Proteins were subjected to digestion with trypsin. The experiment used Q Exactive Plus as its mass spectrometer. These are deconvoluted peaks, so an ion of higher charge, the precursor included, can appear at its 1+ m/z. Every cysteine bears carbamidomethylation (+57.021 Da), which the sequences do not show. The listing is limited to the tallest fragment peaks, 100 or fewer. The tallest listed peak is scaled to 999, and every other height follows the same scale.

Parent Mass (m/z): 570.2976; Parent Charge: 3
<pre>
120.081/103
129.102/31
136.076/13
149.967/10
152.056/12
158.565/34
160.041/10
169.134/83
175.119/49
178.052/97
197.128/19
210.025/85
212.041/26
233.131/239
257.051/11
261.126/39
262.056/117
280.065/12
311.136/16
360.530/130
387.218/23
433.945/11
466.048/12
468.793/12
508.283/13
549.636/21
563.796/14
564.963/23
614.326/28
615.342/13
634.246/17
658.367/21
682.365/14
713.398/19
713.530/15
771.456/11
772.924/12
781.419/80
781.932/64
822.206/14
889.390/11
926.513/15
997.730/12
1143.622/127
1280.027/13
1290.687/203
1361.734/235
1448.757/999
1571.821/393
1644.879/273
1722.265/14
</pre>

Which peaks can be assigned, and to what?
120.08: immonium F; 175.12: y1; 197.13: b2-CH4SO; 233.13: a2; 261.13: b2; 387.22: y6++; 508.28: y8++; 563.80: y9-NH3++; 772.92: y13-NH3++; 781.42: y13++; 1143.62: y9; 1290.69: y10; 1361.73: y11; 1448.76: y12

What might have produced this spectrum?
M(+15.99)LSAFQLENNRLTR (confidence 99%)

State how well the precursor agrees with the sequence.
Taking 570.2982 as the calculated m/z, the error equals -1.0 ppm.

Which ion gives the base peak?
Peak at m/z 1448.757, assigned y12: the last 12 residues (SAFQLENNRLTR), charge 1+.

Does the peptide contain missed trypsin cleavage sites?
The chain stayed uncut after R11, which makes 1.